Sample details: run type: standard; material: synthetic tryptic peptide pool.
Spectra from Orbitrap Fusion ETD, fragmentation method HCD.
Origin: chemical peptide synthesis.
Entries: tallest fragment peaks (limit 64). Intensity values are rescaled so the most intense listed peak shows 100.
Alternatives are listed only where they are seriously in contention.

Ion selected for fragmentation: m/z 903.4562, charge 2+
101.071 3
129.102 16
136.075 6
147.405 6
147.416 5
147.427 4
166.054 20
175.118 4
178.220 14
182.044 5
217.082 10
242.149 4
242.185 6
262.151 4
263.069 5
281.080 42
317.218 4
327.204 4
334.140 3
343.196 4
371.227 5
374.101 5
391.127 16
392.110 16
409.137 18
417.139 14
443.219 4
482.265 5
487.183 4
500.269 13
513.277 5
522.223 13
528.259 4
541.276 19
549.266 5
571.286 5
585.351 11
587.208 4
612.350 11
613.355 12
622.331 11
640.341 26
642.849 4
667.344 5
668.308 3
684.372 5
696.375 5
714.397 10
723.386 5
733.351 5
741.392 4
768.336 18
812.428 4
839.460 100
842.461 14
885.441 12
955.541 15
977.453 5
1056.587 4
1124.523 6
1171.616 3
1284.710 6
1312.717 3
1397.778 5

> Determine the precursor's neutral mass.
The value is 1804.898 Da, the product of (m/z − 1.00728) and 2.

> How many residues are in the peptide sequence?
A total of 15 residues.

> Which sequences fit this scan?
LKEEITQLTNNLQDM(ox)
Estimated probability: 0.90

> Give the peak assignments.
immonium Q	101.071
y1	166.054
y2-CH4SO	217.082
b2	242.185
y2-H2O	263.069
y2	281.080
ITQ internal	343.196
b3	371.227
y3-H2O	391.127
y3-NH3	392.110
y3	409.137
LTNN internal	443.219
b4-H2O	482.265
b4	500.269
y4	522.223
a5	585.351
b5	613.355
b11++	642.849
b6	714.397
b14-NH3++	812.428
b7	842.461
b8	955.541
b9	1056.587
b12	1397.778

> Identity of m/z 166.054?
That's y1 at m/z 166.054, in other words the last residue (M), charge 1+.